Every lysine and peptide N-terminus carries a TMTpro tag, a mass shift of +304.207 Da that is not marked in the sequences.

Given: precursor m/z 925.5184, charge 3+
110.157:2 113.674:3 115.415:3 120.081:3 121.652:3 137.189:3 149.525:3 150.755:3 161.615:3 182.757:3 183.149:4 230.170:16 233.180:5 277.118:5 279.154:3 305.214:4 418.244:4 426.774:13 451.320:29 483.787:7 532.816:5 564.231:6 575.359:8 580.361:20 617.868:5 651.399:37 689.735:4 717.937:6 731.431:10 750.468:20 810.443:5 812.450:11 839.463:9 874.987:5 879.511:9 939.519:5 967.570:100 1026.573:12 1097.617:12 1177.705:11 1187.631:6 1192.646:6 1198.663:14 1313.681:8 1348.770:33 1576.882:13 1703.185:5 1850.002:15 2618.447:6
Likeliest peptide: KDDPIGNLN[Deamidated]TAFEVAEK, 99%
Formula: C105[13C]21H203N23[15N]6O39
Precursor mass error: +0.5 ppm
Intensity explained: 73%
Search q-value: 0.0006
From protein: Alpha-actinin-3 (Actn3, O88990)
Species: Mus musculus
Measured neutral mass: 2773.533 Da
Residues whose order the peaks leave open: K1-D2
Peak annotations: Imm-F 120.08, int FE 277.12, whole tag 305.21, b2++ 426.77, y1+ 451.32, b4++ 532.82, y2+ 580.36, b6++ 617.87, y3+ 651.40, b8++ 731.43, y4+ 750.47, b10++ 839.46, b11++ 874.99, y5+ 879.51, b12-H2O++ 939.52, b3+ 967.57, y6+ 1026.57, y7+ 1097.62, b5+ 1177.71, y8+ 1198.66, y9+ 1313.68, b7+ 1348.77, b9+ 1576.88

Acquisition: Taxon: Mus musculus. The sample: strain: C57BL/6J; genotype: wild type; mixed in run: ages 6, 15, 24 and 30 months. Protein digestion was performed with trypsin. These spectra were measured on Orbitrap Fusion Lumos.